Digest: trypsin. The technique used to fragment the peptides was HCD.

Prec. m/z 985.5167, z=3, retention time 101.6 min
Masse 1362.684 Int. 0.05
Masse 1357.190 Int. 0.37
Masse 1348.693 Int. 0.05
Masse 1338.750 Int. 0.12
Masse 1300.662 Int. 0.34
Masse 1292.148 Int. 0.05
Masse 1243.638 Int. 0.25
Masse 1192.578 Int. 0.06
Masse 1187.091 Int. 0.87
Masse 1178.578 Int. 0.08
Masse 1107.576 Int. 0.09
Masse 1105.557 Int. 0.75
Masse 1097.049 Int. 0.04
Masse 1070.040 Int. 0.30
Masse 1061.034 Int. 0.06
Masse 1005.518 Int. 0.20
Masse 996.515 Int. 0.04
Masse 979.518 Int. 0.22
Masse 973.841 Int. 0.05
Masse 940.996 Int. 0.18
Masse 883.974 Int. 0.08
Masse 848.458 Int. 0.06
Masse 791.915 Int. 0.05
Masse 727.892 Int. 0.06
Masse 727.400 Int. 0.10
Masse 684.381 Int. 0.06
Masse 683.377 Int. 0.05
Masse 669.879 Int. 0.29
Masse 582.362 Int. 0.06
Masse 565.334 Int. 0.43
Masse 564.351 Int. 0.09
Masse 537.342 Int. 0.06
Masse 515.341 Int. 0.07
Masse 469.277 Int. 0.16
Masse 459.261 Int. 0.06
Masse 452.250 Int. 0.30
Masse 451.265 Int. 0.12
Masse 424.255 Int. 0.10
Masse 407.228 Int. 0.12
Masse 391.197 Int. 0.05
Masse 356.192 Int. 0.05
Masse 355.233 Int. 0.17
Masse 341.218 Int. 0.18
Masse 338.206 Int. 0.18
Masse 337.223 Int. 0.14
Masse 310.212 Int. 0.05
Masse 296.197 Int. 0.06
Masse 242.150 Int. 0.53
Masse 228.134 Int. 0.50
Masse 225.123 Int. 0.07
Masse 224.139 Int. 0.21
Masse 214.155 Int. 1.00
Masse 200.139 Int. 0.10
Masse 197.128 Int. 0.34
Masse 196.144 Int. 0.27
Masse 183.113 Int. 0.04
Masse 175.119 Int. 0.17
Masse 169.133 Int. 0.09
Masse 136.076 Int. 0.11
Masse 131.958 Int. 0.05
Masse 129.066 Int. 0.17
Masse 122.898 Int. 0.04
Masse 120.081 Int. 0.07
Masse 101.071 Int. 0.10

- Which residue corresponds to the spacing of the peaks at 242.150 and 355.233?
  The spacing comes out at 113.083. That corresponds to leucine or isoleucine (L/I), residue mass 113.084.

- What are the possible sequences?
  - QILNLYAEENAIEDTIFYLGEALRR (99%)

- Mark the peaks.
  101.071 a1; 120.081 immonium F; 136.076 immonium Y; 175.119 y1; 200.139 int(LN-CO); 214.155 a2; 224.139 b2-H2O; 225.123 b2-NH3; 228.134 int(LN); 242.150 b2; 337.223 b3-H2O; 338.206 b3-NH3; 341.218 int(ILN); 355.233 b3; 391.197 int(NLY); 451.265 b4-H2O; 452.250 b4-NH3; 469.277 b4; 515.341 y4; 564.351 b5-H2O; 565.334 b5-NH3; 582.362 b5; 669.879 y11(2+); 684.381 y6-NH3; 727.400 y12(2+); 791.915 y13(2+); 848.458 y14(2+); 883.974 y15(2+); 940.996 y16(2+); 979.518 prec-H2O(3+); 996.515 y17-H2O(2+); 1005.518 y17(2+); 1061.034 y18-H2O(2+); 1070.040 y18(2+); 1097.049 y19-NH3(2+); 1105.557 y19(2+); 1178.578 y20-NH3(2+); 1187.091 y20(2+); 1243.638 y21(2+); 1292.148 y22-NH3(2+); 1300.662 y22(2+); 1338.750 y11; 1348.693 y23-NH3(2+); 1357.190 y23(2+)